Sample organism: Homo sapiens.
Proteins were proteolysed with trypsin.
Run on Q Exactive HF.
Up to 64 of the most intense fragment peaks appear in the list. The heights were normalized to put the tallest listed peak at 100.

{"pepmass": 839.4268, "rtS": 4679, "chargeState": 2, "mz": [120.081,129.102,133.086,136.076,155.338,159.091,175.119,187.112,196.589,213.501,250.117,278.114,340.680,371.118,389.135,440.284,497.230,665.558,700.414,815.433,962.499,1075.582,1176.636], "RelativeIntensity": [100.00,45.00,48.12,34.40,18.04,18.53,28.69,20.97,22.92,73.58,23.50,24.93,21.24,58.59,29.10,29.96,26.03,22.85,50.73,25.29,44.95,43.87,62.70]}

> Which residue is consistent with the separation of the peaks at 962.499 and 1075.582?
Gap of 113.083 observed, consistent with residue mass 113.084 for leucine or isoleucine (L/I).

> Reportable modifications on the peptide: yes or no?
Yes, acetylation on K13.

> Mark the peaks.
175.119 = y1; 700.414 = y5; 815.433 = y6; 962.499 = y7; 1075.582 = y8; 1176.636 = y9; 389.135 = b4; 371.118 = b4-H2O; 120.081 = immonium F

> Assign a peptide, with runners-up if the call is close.
DADSITLFDVQQK(ac)R
Chance of being right: 0.99
Other contenders: none in contention

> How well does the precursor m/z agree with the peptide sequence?
The m/z calculates to 839.4258, so the error is +1.2 ppm.

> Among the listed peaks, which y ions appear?
y1, y5, y6, y7, y8 and y9.

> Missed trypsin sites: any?
No missed cleavages.

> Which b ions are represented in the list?
b4.